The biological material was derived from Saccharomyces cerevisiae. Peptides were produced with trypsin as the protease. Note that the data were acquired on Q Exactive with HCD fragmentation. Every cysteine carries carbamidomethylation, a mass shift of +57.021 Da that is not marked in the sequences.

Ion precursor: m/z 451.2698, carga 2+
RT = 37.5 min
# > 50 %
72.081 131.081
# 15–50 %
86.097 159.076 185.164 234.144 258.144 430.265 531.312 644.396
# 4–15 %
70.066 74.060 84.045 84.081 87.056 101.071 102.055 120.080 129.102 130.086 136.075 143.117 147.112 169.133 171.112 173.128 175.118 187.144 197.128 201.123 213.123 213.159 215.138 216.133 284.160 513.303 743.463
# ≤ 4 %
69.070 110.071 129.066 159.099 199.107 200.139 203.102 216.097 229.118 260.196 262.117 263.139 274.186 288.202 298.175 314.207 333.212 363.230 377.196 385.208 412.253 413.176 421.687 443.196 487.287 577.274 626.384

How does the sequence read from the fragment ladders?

The uncharged mass of the precursor at m/z 451.2698 (2+) is 900.525 Da.

y-ion series, C-terminus onward, starting at 19.018 (water plus a proton):
y1 147.112: +128.094 = K
y2 234.144: +87.032 = S
y3 333.212: +99.068 = V
y4 430.265: +97.053 = P
y5 531.312: +101.047 = T
y6 644.396: +113.084 = L/I
y7 743.463: +99.067 = V
Whole peptide (MH+) minus the last y ion: 158.07 = maybe A + S, or G + T; order not shown

Starting from a proton (1.007), the b series reads from the N-terminus:
b2 159.076: +158.069 = maybe A + S, or G + T; order not shown
b3 258.144: +99.068 = V

Reading, N- to C-terminus: [158.069 Da]VLTPVSK (unresolved stretches are given as masses). Mass does not tell L from I, so L stands for either.

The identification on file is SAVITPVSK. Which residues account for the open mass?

Gap 158.069 -> SA (158.069)
The peptide's calculated mass is 900.528 Da.

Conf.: confident
Peak identities: 147.112 is y1, 234.144 is y2, 333.212 is y3, 430.265 is y4, 531.312 is y5, 644.396 is y6, 743.463 is y7, 159.076 is b2, 258.144 is b3, 129.102 is y1-H2O, 130.086 is y1-NH3, 216.133 is y2-H2O, 412.253 is y4-H2O, 513.303 is y5-H2O, 626.384 is y6-H2O, 363.230 is y7-H2O(2+), 131.081 is a2, 143.117 is int AV-CO, 169.133 is int PV-CO, 171.112 is int AV, 185.164 is int VI-CO, 187.144 is int IT-CO, 197.128 is int PV, 199.107 is int TP, 213.159 is int VI, 215.138 is int IT, 284.160 is int PVS, 298.175 is int TPV, 314.207 is int VIT, 385.208 is int TPVS, 70.066 is P immonium, 72.081 is V immonium, 74.060 is T immonium, 84.081 is K-NH3 immonium, 86.097 is L/I immonium